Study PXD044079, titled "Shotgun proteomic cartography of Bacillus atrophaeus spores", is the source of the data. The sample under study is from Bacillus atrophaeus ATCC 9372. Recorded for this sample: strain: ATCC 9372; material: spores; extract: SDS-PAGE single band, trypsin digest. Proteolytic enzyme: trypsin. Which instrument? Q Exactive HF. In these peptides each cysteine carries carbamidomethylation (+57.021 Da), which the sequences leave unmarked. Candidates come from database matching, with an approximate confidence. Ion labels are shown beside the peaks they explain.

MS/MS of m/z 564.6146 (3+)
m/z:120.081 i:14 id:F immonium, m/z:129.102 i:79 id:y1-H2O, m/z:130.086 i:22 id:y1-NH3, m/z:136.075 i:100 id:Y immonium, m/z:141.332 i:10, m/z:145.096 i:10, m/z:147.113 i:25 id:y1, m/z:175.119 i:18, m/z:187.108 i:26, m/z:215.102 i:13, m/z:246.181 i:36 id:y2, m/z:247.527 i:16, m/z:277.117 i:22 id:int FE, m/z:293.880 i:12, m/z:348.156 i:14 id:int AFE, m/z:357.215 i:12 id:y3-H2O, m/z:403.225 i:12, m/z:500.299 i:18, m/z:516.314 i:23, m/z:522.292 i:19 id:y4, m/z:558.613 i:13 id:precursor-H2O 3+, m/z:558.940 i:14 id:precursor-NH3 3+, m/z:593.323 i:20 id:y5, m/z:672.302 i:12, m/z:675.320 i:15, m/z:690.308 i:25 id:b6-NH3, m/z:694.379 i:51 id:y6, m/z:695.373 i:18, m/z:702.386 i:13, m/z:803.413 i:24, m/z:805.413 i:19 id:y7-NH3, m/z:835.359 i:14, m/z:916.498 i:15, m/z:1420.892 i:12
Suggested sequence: QGYKTEYQTAFEVK (0.90)
PTMs: none; Elemental formula: C77H114N18O25; Calculated mass: 1690.8203 Da; Error: +1.0 ppm; From protein: DUF3298/DUF4163 domain-containing protein (BATR1942_17535, A0ABM5M2H0); Residues: 92-105; Species: Bacillus atrophaeus; Precursor neutral mass: 1690.822 Da; Order not shown by the fragments: Q1-Q8, F11-E12